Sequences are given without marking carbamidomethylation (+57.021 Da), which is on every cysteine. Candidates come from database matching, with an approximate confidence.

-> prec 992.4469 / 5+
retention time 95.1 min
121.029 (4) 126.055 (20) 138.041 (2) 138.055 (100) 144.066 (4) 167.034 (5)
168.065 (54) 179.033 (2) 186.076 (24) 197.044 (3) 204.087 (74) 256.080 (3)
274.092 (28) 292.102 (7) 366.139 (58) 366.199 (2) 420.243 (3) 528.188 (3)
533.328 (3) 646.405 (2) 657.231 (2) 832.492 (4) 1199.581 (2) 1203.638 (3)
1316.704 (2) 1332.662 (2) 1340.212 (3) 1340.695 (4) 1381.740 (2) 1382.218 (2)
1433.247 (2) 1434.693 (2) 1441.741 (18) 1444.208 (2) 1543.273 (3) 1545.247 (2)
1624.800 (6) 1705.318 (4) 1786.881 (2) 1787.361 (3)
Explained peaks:
mz,ion
420.243,y(4)
533.328,y(5) +L
646.405,y(6) +L
832.492,y(7) +W
1203.638,y(10) +NEQ
1316.704,y(11) +I
138.055,ox HexNAc fragment
144.066,ox HexNAc fragment
168.065,ox HexNAc-2H2O
186.076,ox HexNAc-H2O
204.087,ox HexNAc
274.092,ox NeuAc-H2O
292.102,ox NeuAc
366.139,ox HexHexNAc
528.188,ox Hex2HexNAc
657.231,ox HexHexNAcNeuAc
1340.212,Y0^2+
1441.741,Y1^2+
1543.273,Y2^2+
1705.318,Y4^2+
Proposed peptide: MVSHHN[Glycan:HexNAc5Hex6NeuAc1]LTTGATLINEQWLLTTAK
Confidence in the match: probable
Modified residues: an N-glycan of composition HexNAc5Hex6NeuAc1 on N6 | Molecular formula: C205H333N39O99S | Matched intensity: 85% | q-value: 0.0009 | Order taken from the database: M1-L13, N15-Q17, T21-K24

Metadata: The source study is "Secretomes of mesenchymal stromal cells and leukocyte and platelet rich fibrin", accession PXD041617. Species: Homo sapiens. Conditioned media (48 h supplement-free culture or L-PRF), 3 kDa ultrafiltration, BCA assay, 10 µg protein trypsin digested; 0.5 µg peptides on Ultimate 3000 nano-LC with Orbitrap Exploris 480, label-free quantitation. Proteolysis: trypsin. Fragmentation by HCD.